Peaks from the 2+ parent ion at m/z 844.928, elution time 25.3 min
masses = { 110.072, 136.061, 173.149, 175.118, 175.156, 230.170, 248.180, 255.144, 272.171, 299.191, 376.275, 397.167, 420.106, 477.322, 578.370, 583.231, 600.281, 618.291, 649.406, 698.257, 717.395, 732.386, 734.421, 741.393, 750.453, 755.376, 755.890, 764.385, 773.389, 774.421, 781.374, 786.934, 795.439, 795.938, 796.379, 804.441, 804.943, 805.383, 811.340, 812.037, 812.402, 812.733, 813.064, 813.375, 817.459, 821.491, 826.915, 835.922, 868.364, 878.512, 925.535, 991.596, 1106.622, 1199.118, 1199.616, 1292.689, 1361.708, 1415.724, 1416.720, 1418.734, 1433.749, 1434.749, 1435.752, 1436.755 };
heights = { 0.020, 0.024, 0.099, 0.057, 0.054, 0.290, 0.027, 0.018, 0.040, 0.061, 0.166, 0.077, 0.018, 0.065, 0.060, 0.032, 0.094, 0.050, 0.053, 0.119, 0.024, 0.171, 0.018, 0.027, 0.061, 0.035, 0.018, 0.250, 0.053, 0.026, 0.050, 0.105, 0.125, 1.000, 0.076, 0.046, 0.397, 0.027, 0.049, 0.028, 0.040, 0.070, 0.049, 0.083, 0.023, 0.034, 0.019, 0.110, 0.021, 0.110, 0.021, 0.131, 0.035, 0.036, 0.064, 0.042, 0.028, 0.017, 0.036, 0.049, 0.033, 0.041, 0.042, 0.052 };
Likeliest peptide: (tmt)-S(ph)GEDIGATATTK(tmt) (confidence 99%)
Modified residues: a TMT 6/10/11-plex tag on the N-terminus, phosphorylation on S1 and a TMT 6/10/11-plex tag on K12
Calculated mass: 1687.8435 Da
Intensity explained: 49%
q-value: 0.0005
Protein: Apoptosis inhibitor 5 (api5, R4GDP5)
Residues: 461-472
Taxon: Danio rerio
Residues the ladder does not order: G2-E3
Explained peaks:
230.17,cleaved tag
376.28,y1
397.17,b1
477.32,y2
578.37,y3
583.23,b3
600.28,b4-H3PO4
649.41,y4
698.26,b4
750.45,y5
795.94,p-H3PO4++
811.34,b5
821.49,y6
835.92,p-H2O++
868.36,b6
878.51,y7
991.60,y8
1106.62,y9
1292.69,y11

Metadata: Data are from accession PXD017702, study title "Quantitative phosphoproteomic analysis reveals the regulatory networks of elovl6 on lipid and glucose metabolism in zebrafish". The sample was prepared from Danio rerio. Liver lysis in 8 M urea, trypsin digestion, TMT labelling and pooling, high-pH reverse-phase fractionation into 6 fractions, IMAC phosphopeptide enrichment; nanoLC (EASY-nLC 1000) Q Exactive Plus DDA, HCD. Recorded for this sample: material: liver; extract: IMAC phosphopeptide enrichment; tmt mix: wild type and elovl6 knockout livers. The sample was digested using trypsin. Instrument: Q Exactive Plus; fragmentation: HCD.